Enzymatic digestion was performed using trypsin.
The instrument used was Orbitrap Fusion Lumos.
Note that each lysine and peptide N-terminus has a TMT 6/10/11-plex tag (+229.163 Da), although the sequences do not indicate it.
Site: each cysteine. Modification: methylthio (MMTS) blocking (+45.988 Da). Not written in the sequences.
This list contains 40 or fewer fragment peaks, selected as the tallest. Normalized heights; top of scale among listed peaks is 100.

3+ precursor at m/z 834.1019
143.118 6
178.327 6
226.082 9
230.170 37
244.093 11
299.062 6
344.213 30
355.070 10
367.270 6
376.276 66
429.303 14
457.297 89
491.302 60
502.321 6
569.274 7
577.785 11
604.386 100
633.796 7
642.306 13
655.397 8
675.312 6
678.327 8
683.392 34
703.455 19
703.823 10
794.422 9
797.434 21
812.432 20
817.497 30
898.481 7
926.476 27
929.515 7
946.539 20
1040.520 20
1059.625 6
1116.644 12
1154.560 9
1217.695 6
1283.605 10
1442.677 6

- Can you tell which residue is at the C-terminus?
  That is lysine (K).

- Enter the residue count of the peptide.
  The peptide is 18 residues long.

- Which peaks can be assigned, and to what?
  226.082 int(EN-H2O)
230.170 intact tag
244.093 int(EN)
344.213 b1
376.276 y1
429.303 a2
457.297 b2
491.302 y2
604.386 y3
655.397 a4
683.392 b4
703.455 y4
797.434 b5
817.497 y5
898.481 a6
926.476 b6
929.515 y6-NH3
946.539 y6
1040.520 b7
1059.625 y7
1116.644 y8
1154.560 b8
1217.695 y9
1283.605 b9

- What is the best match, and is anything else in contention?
  NLPENENNETGLENVIN(deam)K (99%)

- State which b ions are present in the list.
  b1, b2, b4, b5, b6, b7, b8 and b9.

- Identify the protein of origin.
  E3 ubiquitin-protein ligase UBR1 (Ubr1, O70481), residues 789 to 806.

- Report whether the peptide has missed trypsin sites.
  There are none.

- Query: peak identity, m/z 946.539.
  The ion at m/z 946.539 is y6, corresponding to the last 6 residues (ENVINK), charge 1+.